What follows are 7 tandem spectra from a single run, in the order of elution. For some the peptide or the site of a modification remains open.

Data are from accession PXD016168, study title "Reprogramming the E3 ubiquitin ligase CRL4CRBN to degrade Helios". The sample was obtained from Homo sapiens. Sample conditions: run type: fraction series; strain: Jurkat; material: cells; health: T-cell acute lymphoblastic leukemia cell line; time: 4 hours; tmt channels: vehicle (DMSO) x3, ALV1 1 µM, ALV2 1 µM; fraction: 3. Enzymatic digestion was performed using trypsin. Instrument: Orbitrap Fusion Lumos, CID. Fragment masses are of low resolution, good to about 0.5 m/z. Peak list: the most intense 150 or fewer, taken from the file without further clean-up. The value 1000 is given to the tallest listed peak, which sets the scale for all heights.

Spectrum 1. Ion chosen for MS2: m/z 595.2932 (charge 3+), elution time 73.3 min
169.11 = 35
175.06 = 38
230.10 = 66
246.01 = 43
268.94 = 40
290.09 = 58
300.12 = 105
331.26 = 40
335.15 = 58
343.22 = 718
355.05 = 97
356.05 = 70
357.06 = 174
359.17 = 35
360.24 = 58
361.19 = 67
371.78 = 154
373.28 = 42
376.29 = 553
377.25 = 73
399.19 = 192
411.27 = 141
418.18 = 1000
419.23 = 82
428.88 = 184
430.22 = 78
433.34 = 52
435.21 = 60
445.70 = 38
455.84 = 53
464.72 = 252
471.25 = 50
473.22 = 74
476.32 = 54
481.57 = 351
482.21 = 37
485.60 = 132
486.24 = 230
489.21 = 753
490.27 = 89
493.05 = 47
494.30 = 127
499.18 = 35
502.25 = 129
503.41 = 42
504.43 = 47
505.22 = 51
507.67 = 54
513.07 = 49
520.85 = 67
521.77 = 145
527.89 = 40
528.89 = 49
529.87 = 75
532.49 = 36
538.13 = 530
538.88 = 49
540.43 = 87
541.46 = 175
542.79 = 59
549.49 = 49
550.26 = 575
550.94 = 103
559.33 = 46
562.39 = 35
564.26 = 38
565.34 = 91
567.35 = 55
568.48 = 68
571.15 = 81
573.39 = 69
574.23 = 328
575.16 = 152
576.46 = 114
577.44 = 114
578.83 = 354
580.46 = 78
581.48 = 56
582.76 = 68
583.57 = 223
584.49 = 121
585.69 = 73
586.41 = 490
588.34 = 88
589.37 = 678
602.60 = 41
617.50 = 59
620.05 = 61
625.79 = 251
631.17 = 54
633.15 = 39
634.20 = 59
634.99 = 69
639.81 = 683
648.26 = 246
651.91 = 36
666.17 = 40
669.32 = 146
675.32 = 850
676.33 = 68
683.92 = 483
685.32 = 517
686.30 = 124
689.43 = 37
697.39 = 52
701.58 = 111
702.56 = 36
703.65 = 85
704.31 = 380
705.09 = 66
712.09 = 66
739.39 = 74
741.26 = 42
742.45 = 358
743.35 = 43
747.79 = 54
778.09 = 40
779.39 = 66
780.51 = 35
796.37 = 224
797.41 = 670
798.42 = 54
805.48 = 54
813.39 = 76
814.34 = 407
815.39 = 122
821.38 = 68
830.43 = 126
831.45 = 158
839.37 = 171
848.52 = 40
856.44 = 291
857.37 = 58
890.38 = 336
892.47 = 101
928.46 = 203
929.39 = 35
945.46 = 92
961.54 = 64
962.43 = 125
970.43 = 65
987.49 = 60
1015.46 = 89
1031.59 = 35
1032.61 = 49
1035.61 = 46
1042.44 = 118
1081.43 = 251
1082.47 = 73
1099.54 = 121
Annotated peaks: 418.18 -> y4 | 489.21 -> y5 | 343.22 -> y7++ | 589.37 -> prec-H2O+++ | 797.41 -> b4 | 550.26 -> b7++ | 685.32 -> y7 | 683.92 -> b10++ | 704.31 -> y13++ | 742.45 -> y8 | 856.44 -> y9 | 648.26 -> b9++ | 796.37 -> b13-H2O++ | 928.46 -> b5 | 428.88 -> y9++ | 541.46 -> b7-H2O++ | 839.37 -> y9-NH3 | 371.78 -> y8++ | 669.32 -> b3 | 494.30 -> y10++ | 686.30 -> y7 isotope | 1099.54 -> b7 | 1042.44 -> b6 | 490.27 -> y5 isotope | 588.34 -> y6 | 540.43 -> b2 | 419.23 -> y4 isotope | 361.19 -> y3 | 779.39 -> b4-H2O | 987.49 -> y10 | 857.37 -> y9 isotope | 290.09 -> y2 | 798.42 -> b4 isotope | 471.25 -> y5-H2O | 743.35 -> y8 isotope | 175.06 -> y1 | 780.51 -> b4-H2O isotope | 929.39 -> b5 isotope
Ranked matches:
#1 (tmt)-FYEQMNGPVAGAS(fo)R, 85%
#2 none of these, 15%

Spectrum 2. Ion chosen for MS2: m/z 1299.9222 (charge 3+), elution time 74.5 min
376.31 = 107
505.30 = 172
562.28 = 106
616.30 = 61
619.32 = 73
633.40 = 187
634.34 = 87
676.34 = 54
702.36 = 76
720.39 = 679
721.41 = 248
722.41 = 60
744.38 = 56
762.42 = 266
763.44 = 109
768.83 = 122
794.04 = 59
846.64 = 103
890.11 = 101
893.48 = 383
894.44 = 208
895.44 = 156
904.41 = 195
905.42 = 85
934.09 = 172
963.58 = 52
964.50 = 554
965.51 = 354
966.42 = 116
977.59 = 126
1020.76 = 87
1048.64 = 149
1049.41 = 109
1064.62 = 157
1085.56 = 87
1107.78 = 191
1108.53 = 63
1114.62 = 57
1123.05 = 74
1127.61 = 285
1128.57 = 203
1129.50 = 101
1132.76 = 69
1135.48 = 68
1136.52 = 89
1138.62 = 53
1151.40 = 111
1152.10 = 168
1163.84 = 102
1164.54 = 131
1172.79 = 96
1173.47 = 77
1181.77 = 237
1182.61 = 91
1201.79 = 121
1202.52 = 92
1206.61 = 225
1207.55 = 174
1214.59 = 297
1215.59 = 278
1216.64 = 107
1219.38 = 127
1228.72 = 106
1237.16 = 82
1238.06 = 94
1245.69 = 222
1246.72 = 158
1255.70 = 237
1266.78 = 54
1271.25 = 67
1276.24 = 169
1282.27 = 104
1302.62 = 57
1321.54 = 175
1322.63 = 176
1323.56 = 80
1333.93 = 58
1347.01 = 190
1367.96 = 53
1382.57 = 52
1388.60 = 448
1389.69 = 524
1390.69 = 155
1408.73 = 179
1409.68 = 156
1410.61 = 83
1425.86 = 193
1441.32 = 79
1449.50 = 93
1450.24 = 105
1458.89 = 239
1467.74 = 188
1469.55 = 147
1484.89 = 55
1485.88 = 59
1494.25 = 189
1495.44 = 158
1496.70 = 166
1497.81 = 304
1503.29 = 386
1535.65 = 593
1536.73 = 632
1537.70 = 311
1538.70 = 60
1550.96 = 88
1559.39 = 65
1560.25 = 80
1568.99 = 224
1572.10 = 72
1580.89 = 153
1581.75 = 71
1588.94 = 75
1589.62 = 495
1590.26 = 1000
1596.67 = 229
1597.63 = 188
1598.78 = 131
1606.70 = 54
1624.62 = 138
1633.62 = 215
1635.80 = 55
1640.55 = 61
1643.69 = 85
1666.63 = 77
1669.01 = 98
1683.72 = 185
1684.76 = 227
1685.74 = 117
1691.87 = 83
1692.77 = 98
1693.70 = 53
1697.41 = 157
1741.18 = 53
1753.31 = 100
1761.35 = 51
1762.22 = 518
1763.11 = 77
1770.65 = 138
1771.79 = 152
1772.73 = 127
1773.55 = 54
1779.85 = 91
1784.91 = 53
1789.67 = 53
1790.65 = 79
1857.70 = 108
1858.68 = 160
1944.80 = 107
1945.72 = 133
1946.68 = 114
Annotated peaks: none
Ranked matches: unidentified

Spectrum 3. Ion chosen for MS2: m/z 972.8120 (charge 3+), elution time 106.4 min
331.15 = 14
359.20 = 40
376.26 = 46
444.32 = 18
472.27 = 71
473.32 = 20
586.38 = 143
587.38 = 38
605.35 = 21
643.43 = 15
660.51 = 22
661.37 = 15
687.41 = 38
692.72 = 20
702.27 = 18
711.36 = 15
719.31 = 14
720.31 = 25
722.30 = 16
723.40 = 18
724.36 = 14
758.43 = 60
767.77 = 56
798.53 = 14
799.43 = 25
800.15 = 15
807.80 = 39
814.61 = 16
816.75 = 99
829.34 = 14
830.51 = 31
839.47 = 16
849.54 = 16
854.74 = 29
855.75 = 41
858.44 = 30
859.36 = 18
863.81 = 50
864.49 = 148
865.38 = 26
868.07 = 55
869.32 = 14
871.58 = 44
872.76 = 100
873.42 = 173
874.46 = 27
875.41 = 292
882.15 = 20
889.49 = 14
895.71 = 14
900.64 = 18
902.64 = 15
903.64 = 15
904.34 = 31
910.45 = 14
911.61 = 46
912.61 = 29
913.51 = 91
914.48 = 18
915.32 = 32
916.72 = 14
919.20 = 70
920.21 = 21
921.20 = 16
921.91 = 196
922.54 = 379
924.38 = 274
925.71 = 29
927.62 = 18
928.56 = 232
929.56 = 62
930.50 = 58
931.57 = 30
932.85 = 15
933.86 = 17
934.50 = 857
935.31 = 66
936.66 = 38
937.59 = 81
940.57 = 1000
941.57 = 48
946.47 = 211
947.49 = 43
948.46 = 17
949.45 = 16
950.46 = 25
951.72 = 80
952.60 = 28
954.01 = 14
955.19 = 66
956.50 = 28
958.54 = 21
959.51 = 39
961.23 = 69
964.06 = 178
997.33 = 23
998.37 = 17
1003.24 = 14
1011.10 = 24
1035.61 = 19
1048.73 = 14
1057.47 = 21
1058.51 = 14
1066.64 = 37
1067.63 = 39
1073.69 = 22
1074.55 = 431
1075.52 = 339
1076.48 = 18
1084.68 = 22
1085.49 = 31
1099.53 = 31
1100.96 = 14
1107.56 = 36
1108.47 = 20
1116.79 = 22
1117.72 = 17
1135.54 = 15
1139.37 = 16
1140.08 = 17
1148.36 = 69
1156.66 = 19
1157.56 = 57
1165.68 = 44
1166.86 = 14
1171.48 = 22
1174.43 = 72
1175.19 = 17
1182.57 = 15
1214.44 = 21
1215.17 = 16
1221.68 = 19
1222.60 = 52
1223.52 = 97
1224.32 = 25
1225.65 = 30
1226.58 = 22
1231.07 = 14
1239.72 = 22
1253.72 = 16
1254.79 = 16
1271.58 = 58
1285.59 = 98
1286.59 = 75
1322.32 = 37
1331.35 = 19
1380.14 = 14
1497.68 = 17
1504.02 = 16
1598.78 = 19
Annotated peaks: 940.57 -> prec-H3PO4+++ | 1074.55 -> b7 | 1075.52 -> b7 isotope | 928.56 -> y7 | 921.91 -> y15++ | 873.42 -> y14++ | 864.49 -> y14-H2O++ | 586.38 -> y3 | 816.75 -> y13++ | 1285.59 -> b9 | 1223.52 -> y20++ | 1286.59 -> b9 isotope | 929.56 -> y7 isotope | 868.07 -> b13++ | 376.26 -> y1 | 871.58 -> y6 | 959.51 -> b6 | 587.38 -> y3 isotope | 687.41 -> y4 | 1066.64 -> b18-H3PO4++ | 830.51 -> b5 | 799.43 -> b12++ | 1084.68 -> y9-H3PO4 | 1171.48 -> b8 | 1057.47 -> b7-NH3 | 1058.51 -> b7-NH3 isotope
Ranked matches:
#1 (tmt)-EIPFNEDPNPNTHSS(ph)GPSTPLK(tmt), 65%
#2 (tmt)-EIPFNEDPNPNTHS(ph)SGPSTPLK(tmt), 20%
#3 (tmt)-EIPFNEDPNPNTHSSGPS(ph)TPLK(tmt), 5%
Same sequence; the site is what is uncertain.

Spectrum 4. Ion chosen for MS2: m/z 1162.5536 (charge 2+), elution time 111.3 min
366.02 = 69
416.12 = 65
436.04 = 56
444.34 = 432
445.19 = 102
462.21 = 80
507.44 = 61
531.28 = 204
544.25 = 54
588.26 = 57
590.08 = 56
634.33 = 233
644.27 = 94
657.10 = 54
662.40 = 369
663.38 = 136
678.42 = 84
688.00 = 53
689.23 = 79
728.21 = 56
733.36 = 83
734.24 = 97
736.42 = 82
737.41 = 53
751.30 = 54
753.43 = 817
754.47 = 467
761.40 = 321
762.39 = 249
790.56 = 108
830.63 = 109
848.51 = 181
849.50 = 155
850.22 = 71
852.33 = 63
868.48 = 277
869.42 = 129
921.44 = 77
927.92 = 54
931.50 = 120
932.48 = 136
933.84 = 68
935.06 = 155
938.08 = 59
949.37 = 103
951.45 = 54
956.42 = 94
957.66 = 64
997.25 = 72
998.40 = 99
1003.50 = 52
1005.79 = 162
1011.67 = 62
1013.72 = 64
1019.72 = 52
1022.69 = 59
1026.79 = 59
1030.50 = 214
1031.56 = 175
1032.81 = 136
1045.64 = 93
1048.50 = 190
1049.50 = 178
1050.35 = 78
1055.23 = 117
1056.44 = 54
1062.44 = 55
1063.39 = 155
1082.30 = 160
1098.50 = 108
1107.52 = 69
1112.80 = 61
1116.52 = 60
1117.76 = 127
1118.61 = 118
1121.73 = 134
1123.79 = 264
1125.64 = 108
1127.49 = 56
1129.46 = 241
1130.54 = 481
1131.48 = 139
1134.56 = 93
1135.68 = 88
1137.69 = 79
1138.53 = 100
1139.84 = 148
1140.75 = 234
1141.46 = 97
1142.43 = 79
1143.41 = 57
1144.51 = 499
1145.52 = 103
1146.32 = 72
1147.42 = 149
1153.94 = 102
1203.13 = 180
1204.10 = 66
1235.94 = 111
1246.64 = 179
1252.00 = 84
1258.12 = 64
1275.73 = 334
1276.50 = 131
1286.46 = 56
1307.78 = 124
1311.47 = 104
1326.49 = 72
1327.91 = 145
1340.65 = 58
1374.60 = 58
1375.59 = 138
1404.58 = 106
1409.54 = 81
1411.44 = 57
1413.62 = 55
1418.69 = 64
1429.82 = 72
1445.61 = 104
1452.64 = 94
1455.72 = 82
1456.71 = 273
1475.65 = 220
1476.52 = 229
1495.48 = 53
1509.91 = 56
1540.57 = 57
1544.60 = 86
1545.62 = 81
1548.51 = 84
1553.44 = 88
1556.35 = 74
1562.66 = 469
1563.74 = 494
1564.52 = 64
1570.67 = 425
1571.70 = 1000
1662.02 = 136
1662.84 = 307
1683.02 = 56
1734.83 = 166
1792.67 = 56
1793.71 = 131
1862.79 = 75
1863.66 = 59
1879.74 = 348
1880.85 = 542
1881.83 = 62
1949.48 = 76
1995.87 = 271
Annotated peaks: 753.43 -> y6 | 1563.74 -> y13 isotope | 1562.66 -> y13 | 754.47 -> y6 isotope | 444.34 -> b2 | 1570.67 -> b12 | 662.40 -> b4 | 1879.74 -> y16 | 1275.73 -> y10 | 761.40 -> b5 | 868.48 -> y7 | 634.33 -> a4 | 1476.52 -> y12 isotope | 1475.65 -> y12 | 1030.50 -> b8-H2O | 531.28 -> b3 | 1048.50 -> b8 | 848.51 -> b6 | 1031.56 -> b8-H2O isotope | 663.38 -> b4 isotope | 1662.02 -> y14 | 869.42 -> y7 isotope | 931.50 -> b7-H2O | 949.37 -> b7 | 445.19 -> b2 isotope | 644.27 -> b4-H2O | 1544.60 -> y13-H2O | 733.36 -> a5 | 736.42 -> y6-NH3 | 1455.72 -> b11 | 1545.62 -> y13-H2O isotope | 462.21 -> y4 | 921.44 -> a7 | 1862.79 -> y16-NH3 | 1326.49 -> b10 | 1863.66 -> y16-NH3 isotope | 1374.60 -> y11 | 1792.67 -> y15 | 688.00 -> y11++
Ranked matches:
#1 (tmt)-VDSMVSTVDYEDYQSVTR picked at isotope +1, 85%
#2 (tmt)-VDSMVSTVDYEDYQ(deam)SVTR, 15%
The 1 Da shift has two readings: isotope or deamidation.

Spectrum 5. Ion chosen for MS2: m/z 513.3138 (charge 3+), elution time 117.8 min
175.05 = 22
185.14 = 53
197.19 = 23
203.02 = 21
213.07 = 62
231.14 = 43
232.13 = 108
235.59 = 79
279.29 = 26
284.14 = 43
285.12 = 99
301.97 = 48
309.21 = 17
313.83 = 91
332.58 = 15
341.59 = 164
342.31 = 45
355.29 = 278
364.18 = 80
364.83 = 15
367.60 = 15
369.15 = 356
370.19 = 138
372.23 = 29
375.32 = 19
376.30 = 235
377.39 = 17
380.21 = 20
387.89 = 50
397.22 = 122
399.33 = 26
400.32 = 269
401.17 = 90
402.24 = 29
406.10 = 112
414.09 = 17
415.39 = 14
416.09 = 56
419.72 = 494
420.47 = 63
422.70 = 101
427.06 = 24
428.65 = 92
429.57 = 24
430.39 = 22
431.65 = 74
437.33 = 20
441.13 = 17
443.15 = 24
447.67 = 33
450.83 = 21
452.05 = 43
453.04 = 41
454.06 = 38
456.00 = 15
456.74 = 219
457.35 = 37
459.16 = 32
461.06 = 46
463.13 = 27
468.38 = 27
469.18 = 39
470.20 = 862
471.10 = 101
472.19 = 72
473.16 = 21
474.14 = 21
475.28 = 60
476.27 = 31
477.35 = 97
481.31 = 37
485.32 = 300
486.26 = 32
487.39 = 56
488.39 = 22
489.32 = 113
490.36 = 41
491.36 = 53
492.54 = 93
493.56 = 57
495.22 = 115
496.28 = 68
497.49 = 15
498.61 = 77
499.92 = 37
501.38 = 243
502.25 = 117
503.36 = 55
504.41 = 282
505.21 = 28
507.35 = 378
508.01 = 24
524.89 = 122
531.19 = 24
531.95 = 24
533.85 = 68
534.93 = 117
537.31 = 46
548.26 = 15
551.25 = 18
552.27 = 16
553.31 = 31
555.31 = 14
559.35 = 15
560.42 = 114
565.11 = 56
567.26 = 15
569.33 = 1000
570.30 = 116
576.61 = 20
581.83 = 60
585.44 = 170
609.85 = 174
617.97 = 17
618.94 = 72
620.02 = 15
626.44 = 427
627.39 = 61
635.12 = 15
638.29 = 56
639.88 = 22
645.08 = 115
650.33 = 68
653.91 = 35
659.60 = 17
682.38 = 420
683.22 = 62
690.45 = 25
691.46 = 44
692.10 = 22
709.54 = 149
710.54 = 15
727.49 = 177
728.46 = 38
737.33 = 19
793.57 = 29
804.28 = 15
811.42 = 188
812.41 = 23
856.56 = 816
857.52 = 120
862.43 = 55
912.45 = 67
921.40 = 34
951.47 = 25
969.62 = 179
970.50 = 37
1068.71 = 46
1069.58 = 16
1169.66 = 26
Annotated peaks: 569.33 -> y5 | 470.20 -> y4 | 856.56 -> b6 | 419.72 -> b6-H2O++ | 626.44 -> b4 or y11++ | 682.38 -> y6 or b11++ | 507.35 -> prec-H2O+++ | 369.15 -> y3 | 485.32 -> a3 or b7++ | 504.41 -> y9-H2O++ | 400.32 -> b2 | 456.74 -> y8++ | 811.42 -> y7 | 969.62 -> b7 | 727.49 -> b5 | 585.44 -> b9++ | 341.59 -> y6++ | 709.54 -> b5-H2O | 397.22 -> y7-H2O++ | 857.52 -> b6 isotope | 534.93 -> b8++ | 570.30 -> y5 isotope | 645.08 -> b10-H2O++ | 406.10 -> y7++ | 232.13 -> y2 | 471.10 -> y4 isotope | 285.12 -> y5++ | 428.65 -> b6++ | 313.83 -> b4++ | 401.17 -> b2 isotope | 912.45 -> y8 | 1068.71 -> b8 | 728.46 -> b5 isotope | 970.50 -> b7 isotope | 653.91 -> b10++ | 372.23 -> a2 | 1169.66 -> b9 | 812.41 -> y7 isotope | 175.05 -> y1 | 1069.58 -> b8 isotope | 710.54 -> b5-H2O isotope
Ranked matches:
#1 (tmt)-GILLTEIVTHGR, 99%

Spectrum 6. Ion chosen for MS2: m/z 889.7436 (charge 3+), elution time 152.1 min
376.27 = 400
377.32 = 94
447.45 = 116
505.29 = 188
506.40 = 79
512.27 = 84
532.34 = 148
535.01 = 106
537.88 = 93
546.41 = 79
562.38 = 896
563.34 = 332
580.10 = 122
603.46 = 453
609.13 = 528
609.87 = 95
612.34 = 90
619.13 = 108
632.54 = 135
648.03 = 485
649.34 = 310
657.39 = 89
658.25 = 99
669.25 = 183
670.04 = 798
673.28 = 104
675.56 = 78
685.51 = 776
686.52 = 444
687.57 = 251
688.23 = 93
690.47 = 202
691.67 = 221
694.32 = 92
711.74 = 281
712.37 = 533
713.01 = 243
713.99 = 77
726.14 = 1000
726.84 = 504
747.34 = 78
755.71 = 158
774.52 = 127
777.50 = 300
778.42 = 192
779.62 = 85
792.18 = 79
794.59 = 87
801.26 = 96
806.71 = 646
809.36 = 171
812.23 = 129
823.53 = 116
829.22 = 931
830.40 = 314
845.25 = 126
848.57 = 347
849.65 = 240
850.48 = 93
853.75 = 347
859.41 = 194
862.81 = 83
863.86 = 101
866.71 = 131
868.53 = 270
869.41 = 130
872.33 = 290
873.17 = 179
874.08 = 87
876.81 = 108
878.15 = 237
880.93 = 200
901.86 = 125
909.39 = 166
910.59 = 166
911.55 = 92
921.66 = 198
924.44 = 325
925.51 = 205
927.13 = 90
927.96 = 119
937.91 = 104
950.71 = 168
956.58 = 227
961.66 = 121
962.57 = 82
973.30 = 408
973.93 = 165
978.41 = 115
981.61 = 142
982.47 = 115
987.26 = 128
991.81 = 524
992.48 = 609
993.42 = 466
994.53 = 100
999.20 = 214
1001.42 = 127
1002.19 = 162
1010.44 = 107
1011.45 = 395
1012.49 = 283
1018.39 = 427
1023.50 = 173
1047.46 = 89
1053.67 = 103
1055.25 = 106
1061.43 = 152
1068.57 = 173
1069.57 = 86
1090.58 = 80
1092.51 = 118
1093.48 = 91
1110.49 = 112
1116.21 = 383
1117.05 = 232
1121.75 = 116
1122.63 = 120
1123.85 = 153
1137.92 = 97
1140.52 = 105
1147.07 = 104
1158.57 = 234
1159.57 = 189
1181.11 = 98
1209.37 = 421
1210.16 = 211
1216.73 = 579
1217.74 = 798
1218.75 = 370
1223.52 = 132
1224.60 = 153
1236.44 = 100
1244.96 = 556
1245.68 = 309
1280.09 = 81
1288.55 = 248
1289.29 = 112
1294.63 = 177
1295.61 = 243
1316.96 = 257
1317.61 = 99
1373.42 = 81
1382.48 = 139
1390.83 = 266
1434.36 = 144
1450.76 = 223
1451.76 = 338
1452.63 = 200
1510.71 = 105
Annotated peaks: 829.22 -> b13++ | 562.38 -> y3 | 648.03 -> b10++ | 1018.39 -> y16++ | 376.27 -> y1 | 1011.45 -> y7 | 563.34 -> y3 isotope | 924.44 -> y6 | 649.34 -> y4 | 1012.49 -> y7 isotope | 1158.57 -> y8 | 925.51 -> y6 isotope | 1159.57 -> y8 isotope | 1294.63 -> b10 | 1023.50 -> b7 | 809.36 -> y5 | 1223.52 -> b9 | 1092.51 -> b8-H2O | 447.45 -> y2 | 1110.49 -> b8 | 1053.67 -> b17++ | 377.32 -> y1 isotope | 1093.48 -> b8-H2O isotope | 792.18 -> y5-NH3 | 747.34 -> b5
Ranked matches:
#1 (tmt)-SGEEDFESLASQFSDC(cam)SS(fo)AK(tmt), 35%
#2 none of these, 65%

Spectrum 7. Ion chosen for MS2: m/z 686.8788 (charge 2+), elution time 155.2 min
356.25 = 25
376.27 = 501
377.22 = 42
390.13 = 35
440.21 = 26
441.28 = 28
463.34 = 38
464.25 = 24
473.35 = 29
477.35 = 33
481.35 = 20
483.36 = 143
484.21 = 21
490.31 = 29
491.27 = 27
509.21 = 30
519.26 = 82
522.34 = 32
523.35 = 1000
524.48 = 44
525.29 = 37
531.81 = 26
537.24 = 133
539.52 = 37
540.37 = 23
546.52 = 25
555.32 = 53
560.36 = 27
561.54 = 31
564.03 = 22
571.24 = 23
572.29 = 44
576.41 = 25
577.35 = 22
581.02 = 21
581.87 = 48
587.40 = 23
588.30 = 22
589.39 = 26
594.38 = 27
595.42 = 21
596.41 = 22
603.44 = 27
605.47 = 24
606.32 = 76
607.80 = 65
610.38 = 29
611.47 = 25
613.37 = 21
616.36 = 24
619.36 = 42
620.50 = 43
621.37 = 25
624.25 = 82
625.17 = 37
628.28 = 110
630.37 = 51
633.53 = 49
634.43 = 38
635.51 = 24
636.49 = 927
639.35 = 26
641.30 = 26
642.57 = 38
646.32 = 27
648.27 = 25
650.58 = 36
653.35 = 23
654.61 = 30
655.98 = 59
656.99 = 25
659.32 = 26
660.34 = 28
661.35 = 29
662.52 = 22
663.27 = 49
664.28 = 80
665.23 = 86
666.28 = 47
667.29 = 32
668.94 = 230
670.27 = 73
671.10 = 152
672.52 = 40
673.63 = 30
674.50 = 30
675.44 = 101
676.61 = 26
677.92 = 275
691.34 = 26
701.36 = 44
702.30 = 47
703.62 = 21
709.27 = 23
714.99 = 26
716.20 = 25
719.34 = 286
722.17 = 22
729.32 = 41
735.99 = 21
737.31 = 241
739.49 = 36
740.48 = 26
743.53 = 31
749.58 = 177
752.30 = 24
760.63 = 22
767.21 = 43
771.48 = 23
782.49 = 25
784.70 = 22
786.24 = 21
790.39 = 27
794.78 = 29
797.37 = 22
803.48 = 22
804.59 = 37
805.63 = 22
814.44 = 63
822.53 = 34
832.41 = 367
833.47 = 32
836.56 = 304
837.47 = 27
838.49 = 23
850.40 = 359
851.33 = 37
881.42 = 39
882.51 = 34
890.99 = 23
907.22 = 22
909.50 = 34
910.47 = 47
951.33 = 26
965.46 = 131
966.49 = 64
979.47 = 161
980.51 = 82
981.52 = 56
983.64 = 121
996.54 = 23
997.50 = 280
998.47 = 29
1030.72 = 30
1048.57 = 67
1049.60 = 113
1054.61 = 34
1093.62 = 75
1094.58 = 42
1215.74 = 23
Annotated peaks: 523.35 -> y2 | 636.49 -> y3 | 376.27 -> y1 | 832.41 -> b8-H2O | 850.40 -> b8 | 836.56 -> y5 | 719.34 -> b7-H2O | 997.50 -> b9 | 677.92 -> prec-H2O++ | 737.31 -> b7 | 749.58 -> y4 | 979.47 -> b9-H2O | 483.36 -> y6-H2O++ | 537.24 -> b5 | 983.64 -> y6 | 980.51 -> b9-H2O isotope | 519.26 -> b5-H2O | 624.25 -> b6 | 524.48 -> y2 isotope | 377.22 -> y1 isotope | 625.17 -> b6 isotope | 851.33 -> b8 isotope | 390.13 -> b4 | 833.47 -> b8-H2O isotope | 998.47 -> b9 isotope | 837.47 -> y5 isotope
Ranked matches:
#1 GTC(cam)AFSILFK(tmt), 99%